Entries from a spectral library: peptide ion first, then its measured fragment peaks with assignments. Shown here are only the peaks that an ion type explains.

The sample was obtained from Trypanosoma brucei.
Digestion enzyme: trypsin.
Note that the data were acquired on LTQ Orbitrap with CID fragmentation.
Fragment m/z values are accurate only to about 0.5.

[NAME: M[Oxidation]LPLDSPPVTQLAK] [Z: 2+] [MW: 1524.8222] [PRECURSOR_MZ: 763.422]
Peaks
233.10 [6] a2+; 261.04 [4] b2+; 358.23 [3] b3+
471.29 [5] b4+; 568.28 [3] b5-H2O+; 586.34 [8] b5+
624.49 [23] y12-H2O++; 633.36 [100] y12++; 655.39 [9] b6-H2O+
656.47 [4] b6-H2O+ iso1; 673.24 [17] b6+; 853.52 [37] y8+
854.56 [5] y8+ iso1; 940.59 [35] y9+; 941.66 [3] y9+ iso1
1055.58 [24] y10+; 1056.70 [2] y10+ iso1; 1247.71 [6] y12-H2O+
1265.72 [37] y12+; 1266.68 [9] y12+ iso1; 1379.67 [2] b13+
1380.75 [2] b13+ iso1
Certainty: 0.98